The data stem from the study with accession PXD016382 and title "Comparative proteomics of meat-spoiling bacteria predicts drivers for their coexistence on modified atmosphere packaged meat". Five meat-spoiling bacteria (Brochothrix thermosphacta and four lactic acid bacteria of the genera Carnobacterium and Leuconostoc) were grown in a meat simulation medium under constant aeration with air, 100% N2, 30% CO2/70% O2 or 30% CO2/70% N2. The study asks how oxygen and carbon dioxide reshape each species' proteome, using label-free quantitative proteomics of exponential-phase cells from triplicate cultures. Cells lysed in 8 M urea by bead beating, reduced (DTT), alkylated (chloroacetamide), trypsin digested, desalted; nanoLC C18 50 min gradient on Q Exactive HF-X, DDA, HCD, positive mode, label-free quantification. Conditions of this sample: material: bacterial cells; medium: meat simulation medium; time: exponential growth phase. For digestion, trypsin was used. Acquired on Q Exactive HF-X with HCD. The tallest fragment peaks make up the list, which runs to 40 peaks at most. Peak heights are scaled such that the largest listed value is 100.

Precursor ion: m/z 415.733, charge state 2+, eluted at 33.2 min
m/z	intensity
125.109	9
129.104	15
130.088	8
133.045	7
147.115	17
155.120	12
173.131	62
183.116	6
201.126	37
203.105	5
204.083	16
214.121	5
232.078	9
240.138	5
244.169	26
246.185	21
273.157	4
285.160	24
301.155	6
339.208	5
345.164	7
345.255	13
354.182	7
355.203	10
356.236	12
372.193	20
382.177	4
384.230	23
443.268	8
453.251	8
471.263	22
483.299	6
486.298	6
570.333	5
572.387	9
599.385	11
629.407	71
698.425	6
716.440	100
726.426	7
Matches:
* C(+57.02)ALIEPK	0.98
Theoretical neutral mass: 829.4368 Da
Share of listed intensity explained: 20%
Cleavages seen: 4 of 6
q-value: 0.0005
Observed mass: 829.451 Da
Matched peaks: 244.169 y2 | 147.115 y1 | 204.083 a2 | 129.104 y1-H2O | 599.385 y5 | 355.203 y3-H2O | 232.078 b2 | 130.088 y1-NH3 | 345.164 b3 | 133.045 a1 | 486.298 y4